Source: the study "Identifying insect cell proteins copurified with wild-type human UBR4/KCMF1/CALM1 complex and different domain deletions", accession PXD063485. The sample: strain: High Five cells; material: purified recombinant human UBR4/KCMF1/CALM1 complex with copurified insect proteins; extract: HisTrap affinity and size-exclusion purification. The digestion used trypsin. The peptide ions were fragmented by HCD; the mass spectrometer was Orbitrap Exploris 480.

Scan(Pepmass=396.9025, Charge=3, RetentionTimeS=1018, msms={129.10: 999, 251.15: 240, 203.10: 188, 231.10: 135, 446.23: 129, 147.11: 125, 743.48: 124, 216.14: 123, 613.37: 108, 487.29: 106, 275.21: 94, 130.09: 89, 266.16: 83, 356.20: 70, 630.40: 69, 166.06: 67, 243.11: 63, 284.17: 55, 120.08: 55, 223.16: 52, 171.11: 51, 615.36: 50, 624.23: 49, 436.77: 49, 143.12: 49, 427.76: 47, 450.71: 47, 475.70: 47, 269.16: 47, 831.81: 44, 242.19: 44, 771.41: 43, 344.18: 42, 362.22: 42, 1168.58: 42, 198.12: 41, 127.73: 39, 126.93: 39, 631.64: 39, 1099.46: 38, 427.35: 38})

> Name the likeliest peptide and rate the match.
SKTELNQLKK (high, 99%)

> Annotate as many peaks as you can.
129.10,y1-H2O
446.23,b4
147.11,y1
743.48,y6
216.14,b2
613.37,y5-NH3
487.29,y8++
275.21,y2
130.09,y1-NH3
356.20,internal LNQ
630.40,y5
436.77,y7++
427.76,y7-H2O++
344.18,internal TEL
198.12,b2-H2O

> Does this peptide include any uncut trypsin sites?
The peptide has 2, after K2 and K9.